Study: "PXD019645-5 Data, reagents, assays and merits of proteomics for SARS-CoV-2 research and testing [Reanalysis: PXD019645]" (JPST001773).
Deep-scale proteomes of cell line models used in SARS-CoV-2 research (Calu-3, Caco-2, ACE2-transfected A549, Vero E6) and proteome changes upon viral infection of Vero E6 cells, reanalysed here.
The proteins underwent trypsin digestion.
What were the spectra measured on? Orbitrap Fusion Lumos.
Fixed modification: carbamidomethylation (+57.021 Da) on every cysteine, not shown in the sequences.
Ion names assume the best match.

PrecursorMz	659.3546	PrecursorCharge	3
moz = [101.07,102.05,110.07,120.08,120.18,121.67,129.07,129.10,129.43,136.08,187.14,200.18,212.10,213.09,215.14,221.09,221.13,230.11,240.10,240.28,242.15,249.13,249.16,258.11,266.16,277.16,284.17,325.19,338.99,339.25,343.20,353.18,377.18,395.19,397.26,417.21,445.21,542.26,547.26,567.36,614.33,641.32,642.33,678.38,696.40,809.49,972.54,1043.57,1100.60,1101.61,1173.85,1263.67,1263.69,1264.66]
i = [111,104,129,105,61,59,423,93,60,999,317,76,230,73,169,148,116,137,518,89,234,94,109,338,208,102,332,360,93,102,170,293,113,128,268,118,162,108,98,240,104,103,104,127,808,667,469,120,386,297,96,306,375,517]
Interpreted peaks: 284.17 -> y2+; 397.26 -> y3+; 567.36 -> y5+; 696.40 -> y6+; 809.49 -> y7+; 972.54 -> y8+; 1043.57 -> y9+; 1100.60 -> y10+; 1263.67 -> y11+; 258.11 -> b2+; 129.10 -> y1-H2O+; 266.16 -> y2-H2O+; 240.10 -> b2-H2O+; 353.18 -> b3-H2O+; 102.05 -> a1+; 230.11 -> a2+; 343.20 -> a3+; 129.07 -> internal-GA; 187.14 -> internal-TI-CO; 215.14 -> internal-TI; 221.09 -> internal-YG; 242.15 -> internal-QL; 249.16 -> internal-IY-CO; 277.16 -> internal-IY; 101.07 -> Q immonium; 110.07 -> H immonium; 136.08 -> Y immonium
Potential peptides:
1) EQLQTIYGAYLEAVLHK: secure, 99%
Modified residues: none
Formula: C91H142N22O27
Calculated monoisotopic mass: 1975.0415 Da
Error: +0.2 ppm
Intensity explained: 67%
Bonds covered: 10 of 16
Measured neutral mass: 1975.042 Da
Order taken from the database: E1-Q2, L3-I6, A13-V14, H16-K17